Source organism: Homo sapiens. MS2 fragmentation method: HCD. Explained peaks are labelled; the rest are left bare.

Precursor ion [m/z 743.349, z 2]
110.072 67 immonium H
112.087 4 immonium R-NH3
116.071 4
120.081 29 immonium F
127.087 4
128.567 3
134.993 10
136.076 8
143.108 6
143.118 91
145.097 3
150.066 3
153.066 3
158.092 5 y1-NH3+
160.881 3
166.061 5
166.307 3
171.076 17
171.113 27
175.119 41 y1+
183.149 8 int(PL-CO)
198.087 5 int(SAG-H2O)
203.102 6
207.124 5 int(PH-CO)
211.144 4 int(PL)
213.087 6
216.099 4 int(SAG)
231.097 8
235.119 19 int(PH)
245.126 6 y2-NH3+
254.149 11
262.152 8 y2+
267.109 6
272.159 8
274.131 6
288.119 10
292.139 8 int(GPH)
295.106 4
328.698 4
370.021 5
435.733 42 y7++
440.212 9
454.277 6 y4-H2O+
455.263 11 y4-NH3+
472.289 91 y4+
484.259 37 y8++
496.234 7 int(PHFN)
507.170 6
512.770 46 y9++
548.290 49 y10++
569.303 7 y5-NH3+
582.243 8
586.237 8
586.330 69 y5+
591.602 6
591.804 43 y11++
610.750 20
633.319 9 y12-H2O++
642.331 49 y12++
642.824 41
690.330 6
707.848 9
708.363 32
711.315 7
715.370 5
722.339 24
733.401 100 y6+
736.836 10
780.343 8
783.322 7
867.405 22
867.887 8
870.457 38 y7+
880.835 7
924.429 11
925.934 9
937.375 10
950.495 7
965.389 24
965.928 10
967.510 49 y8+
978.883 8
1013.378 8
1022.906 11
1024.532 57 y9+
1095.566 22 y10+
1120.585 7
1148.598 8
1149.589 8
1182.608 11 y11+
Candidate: [Acetyl]-C[Carbamidomethyl]TSAGPHFNPLSR, probability 0.99
Formula: C63H96N20O20S
Matched intensity: 60%
From protein: Superoxide dismutase [Cu-Zn] (SOD1, P00441)
Protein positions: 58-70
Precursor neutral mass: 1484.683 Da
Order not shown by the fragments: P10-L11